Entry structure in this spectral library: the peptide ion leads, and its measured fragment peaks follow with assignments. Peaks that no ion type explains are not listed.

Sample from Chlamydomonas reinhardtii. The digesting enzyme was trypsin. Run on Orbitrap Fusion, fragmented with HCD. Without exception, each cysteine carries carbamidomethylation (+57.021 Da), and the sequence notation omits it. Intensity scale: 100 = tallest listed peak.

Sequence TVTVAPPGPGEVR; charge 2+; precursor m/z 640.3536
173.128 23 a2
175.119 2 y1
201.123 17 b2
254.150 2 int(TVA-H2O)
266.150 3 int(APP)
272.160 5 int(TVA)
274.187 2 y2
284.160 14 b3-H2O
302.171 13 b3
356.192 4 y7(2+)
383.229 12 b4-H2O
401.239 5 b4
404.719 43 y8(2+)
440.237 2 y9(2+)
444.281 2 a5
454.266 12 b5-H2O
472.276 8 b5
557.303 3 y5
614.326 7 y6
711.379 16 y7
790.420 4 y8-H2O
791.407 2 y8-NH3
808.431 100 y8
879.468 30 y9
978.537 8 y10
1079.585 13 y11
Estimated probability: 0.99